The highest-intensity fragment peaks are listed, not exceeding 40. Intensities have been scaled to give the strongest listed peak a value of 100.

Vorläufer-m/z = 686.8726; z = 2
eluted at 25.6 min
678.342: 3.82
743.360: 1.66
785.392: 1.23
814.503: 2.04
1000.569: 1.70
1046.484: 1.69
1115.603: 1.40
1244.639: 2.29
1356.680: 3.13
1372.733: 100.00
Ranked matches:
  KEDADALIEQLK [very likely, 90%]
Modifications: none | Formula: C59H101N15O22 | Theoretical neutral mass: 1371.7246 Da | Bonds covered: 5 of 11 | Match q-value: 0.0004
Ion assignments:
678.342: 3.82 (none)
743.360: 1.66 (b7)
785.392: 1.23 (none)
814.503: 2.04 (y7)
1000.569: 1.70 (y9)
1046.484: 1.69 (none)
1115.603: 1.40 (y10)
1244.639: 2.29 (y11)
1356.680: 3.13 (none)
1372.733: 100.00 (precursor)

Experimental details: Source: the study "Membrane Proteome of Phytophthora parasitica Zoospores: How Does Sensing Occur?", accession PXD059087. Sample organism: Phytophthora nicotianae. Sample details: material: zoospore flagella membrane fraction; time: zoospore stage; medium: V8 liquid medium, then 2% water agar for 7 days, zoospores released in water; extract: membrane-enriched (Mem-PER), SDS-PAGE gel band in-gel tryptic digest. The proteins had been digested by trypsin. MS/MS acquired on timsTOF Pro.